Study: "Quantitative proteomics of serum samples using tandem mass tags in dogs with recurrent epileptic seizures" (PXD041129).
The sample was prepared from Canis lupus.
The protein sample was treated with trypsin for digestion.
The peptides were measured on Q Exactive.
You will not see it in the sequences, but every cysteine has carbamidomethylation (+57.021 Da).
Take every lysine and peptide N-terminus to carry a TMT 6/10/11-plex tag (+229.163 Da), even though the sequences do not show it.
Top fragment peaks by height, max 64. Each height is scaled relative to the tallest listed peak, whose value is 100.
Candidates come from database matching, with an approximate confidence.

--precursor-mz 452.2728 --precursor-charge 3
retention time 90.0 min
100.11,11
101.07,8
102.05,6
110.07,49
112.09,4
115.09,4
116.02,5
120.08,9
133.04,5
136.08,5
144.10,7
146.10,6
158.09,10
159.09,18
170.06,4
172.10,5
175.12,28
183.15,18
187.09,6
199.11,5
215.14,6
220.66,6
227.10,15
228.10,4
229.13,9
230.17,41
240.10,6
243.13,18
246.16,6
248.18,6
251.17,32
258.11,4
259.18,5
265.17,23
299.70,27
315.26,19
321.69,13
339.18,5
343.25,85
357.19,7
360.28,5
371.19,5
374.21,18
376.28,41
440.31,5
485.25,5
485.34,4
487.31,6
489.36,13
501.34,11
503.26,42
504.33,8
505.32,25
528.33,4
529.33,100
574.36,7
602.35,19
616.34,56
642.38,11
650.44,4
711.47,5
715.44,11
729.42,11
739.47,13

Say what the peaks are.
175.12 is y1+ +R, 246.16 is y2+ +A, 374.21 is y3+ +Q, 503.26 is y4+ +E, 616.34 is y5+ +L, 729.42 is y6+ +L, 343.25 is b1+ +L, 529.33 is b2+ +W, 739.47 is b4+ +PL, 158.09 is y1-NH3+, 229.13 is y2-NH3+, 357.19 is y3-NH3+, 485.25 is y4-H2O+, 315.26 is a1+, 501.34 is a2+, 215.14 is internal LE-CO, 240.10 is internal EQ-H2O, 243.13 is internal LE, 258.11 is internal EQ, 371.19 is internal LEQ, 101.07 is imm. Q, 102.05 is imm. E, 112.09 is imm. R-NH3, 159.09 is imm. W, 230.17 is tag ion

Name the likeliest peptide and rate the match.
* LWPLLEQAR (99%)